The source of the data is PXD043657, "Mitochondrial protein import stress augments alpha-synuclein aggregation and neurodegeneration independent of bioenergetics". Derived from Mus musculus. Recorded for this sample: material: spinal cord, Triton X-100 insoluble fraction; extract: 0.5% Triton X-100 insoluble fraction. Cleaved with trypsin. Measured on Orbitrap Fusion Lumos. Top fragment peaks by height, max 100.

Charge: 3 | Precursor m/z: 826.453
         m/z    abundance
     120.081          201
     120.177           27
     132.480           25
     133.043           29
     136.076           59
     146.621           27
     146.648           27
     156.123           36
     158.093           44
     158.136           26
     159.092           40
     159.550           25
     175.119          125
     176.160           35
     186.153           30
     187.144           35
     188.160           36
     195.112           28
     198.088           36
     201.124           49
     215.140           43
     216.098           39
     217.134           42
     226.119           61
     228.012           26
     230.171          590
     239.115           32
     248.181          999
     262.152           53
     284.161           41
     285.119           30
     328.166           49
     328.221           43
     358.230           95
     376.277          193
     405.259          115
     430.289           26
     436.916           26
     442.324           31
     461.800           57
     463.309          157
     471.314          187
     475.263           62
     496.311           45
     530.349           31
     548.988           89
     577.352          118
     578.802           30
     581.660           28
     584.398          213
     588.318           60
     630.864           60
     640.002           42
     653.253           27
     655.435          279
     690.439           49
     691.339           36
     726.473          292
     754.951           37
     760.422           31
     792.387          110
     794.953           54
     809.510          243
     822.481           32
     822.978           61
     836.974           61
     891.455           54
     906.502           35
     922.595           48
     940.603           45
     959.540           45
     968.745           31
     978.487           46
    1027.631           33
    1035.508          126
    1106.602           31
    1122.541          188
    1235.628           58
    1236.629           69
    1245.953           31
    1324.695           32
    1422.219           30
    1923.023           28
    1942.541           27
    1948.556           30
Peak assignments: 175.119 (y1+ +R) | 262.152 (y2+ +S) | 475.263 (y4+ +NV) | 691.339 (y6+ +SE) | 792.387 (y7+ +T) | 891.455 (y8+ +V) | 978.487 (y9+ +S) | 1035.508 (y10+ +G) | 1122.541 (y11+ +S) | 1235.628 (y12+ +I) | 358.230 (b1+ +[TMT6plex]-Q) | 471.314 (b2+ +L) | 584.398 (b3+ +I) | 655.435 (b4+ +A) | 726.473 (b5+ +A) | 940.603 (b7+ +TI) | 1027.631 (b8+ +S) | 158.093 (y1-NH3+) | 809.510 (b6-H2O+) | 922.595 (b7-H2O+) | 230.171 (cleaved tag) | 1236.629 (y12+ 13C)
Best match: [TMT6plex]-QLIAATISSQISGSVTSENVSR
P(correct): 0.99
Modifications: a TMT 6/10/11-plex tag on the N-terminus; Chemical formula: C101[13C]4H182N29[15N]O38; Share of listed intensity explained: 43%; Bonds covered: 17 of 21; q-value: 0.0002; Source protein: Phosphatidylinositol-3-phosphate phosphatase MTMR1 (Mtmr1, Q9Z2C4); Taxon: Mus musculus; Stretches of unproven order: T6-I7, S9-Q10, S17-E18, N19-V20